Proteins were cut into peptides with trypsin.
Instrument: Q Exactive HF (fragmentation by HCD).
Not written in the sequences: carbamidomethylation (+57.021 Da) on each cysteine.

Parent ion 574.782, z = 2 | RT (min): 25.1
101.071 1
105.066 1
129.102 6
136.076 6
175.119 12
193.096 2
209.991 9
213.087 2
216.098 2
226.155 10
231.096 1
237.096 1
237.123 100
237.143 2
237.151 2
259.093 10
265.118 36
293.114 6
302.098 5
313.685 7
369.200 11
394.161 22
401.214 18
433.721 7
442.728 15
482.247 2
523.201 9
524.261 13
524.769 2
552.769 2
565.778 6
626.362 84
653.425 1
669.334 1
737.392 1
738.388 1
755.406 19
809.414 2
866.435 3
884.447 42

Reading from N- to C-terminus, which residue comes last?
The residue is arginine (R).

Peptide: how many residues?
A total of 9 residues.

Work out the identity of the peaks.
175.119 y1, 401.214 y3, 626.362 y5, 313.685 y5^2+, 755.406 y6, 884.447 y7, 442.728 y7^2+, 524.261 y8^2+, 265.118 b2, 394.161 b3, 523.201 b4, 737.392 y6-H2O, 369.200 y6-H2O^2+, 866.435 y7-H2O, 433.721 y7-H2O^2+, 237.123 a2, 565.778 p-H2O^2+, 226.155 int. PK, 231.096 int. EE-CO, 259.093 int. EE, 293.114 int. YE, 136.076 Y immonium

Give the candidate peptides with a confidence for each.
1. TYEEPKPER, 0.99

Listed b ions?
b2, b3 and b4.

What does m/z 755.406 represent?
m/z 755.406, ion y6, the last 6 residues (EPKPER), charge 1+.